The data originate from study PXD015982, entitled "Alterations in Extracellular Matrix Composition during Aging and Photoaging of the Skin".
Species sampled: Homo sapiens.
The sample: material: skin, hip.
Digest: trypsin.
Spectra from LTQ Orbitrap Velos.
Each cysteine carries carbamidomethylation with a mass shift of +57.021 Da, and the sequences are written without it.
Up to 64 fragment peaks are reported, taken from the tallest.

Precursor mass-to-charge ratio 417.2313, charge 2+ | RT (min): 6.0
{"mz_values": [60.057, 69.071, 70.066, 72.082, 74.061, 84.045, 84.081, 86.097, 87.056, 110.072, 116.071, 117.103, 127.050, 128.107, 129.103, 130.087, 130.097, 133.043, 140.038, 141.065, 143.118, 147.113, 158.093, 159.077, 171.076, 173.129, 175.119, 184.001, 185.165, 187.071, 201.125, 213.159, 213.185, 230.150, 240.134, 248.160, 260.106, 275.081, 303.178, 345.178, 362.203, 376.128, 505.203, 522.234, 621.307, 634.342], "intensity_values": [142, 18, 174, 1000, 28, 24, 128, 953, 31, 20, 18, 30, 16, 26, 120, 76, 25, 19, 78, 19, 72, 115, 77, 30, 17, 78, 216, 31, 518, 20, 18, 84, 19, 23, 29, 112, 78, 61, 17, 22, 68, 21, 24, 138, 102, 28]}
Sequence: VIVCNTK, near certain
Modified residues: only the fixed ones
Formula: C35H64N10O11S
Precursor error: +0.4 ppm
Backbone bonds with an ion: 5 of 6
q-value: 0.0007
Protein match: Galectin-3 (LGALS3, P17931)
Peak assignments:
72.08 Imm-V
74.06 Imm-T
84.08 Imm-K-NH3
86.10 Imm-L/I
87.06 Imm-N
129.10 y1-H2O+
130.09 y1-NH3+
133.04 Imm-C(cam)
147.11 y1+
185.17 a2+
213.16 b2+
230.15 y2-H2O+
248.16 y2+
260.11 internal VC
275.08 internal CN
345.18 y3-NH3+
362.20 y3+
376.13 internal CNT
505.20 y4-NH3+
522.23 y4+
621.31 y5+